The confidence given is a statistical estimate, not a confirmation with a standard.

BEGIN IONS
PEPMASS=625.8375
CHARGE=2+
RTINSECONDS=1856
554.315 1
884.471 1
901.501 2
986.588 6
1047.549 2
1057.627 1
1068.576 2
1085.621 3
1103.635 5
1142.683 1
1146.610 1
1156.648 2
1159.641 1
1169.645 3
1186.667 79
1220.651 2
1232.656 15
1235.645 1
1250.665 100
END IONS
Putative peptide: SPQYRLRIAM[Oxidation]
Certainty: possible, 60%
Fragment assignments: 1250.67: precursor, 1085.62: b9, 901.50: b7, 1068.58: b9-NH3, 884.47: b7-NH3, 1146.61: y9-NH3, 1057.63: a9

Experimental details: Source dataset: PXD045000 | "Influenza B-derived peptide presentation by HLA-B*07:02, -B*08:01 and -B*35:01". Material from Homo sapiens was analysed. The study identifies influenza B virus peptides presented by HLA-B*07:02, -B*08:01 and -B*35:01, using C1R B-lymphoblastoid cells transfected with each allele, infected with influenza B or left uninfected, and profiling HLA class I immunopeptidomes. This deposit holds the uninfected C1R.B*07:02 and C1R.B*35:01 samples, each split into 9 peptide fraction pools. Conditions of this sample: strain: C1R.B*07:02; material: B-lymphoblastoid cells; genotype: transfected with HLA-B*07:02; treatment: uninfected; extract: HLA class I peptides immunopurified with W6/32 antibody; fraction: pool 1. The peptides were analyzed without enzymatic digestion. The mass spectrometer was Q Exactive.